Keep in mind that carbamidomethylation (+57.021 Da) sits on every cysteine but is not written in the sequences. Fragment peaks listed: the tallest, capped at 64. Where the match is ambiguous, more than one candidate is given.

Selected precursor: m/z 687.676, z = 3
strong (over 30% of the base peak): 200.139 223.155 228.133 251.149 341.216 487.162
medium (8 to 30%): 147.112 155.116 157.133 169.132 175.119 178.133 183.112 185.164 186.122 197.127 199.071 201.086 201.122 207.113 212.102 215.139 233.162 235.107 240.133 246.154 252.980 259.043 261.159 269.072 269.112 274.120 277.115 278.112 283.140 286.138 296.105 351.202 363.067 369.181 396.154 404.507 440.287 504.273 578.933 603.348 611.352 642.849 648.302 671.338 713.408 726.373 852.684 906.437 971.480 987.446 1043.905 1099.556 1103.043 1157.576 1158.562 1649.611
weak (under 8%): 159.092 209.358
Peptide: HIGPGADEKGEMLDFLGFK (0.90)
Chemical formula: C93H141N23O28S; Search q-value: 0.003; From protein: Glycine cleavage system P protein (MEDL_18607, A0A8S3R8L1); Position in protein: 49-67; Taxon: Mytilus edulis; Residues whose order the peaks leave open: H1-I2, G3-D7, K9-G10, E11-L13, F15-L16, G17-F18
Interpreted peaks: y_1 (147.112) | internal-GPG (212.102) | a_2 (223.155) | b_2 (251.149) | internal-GPGA (283.140) | y_3 (351.202) | y_5 (611.352) | y_11++ (642.849) | b_7 (648.302) | y_6 (726.373) | y_9 (1099.556)

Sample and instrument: The sample was obtained from Mytilus edulis. Proteins were proteolysed with trypsin. Source instrument: Q Exactive.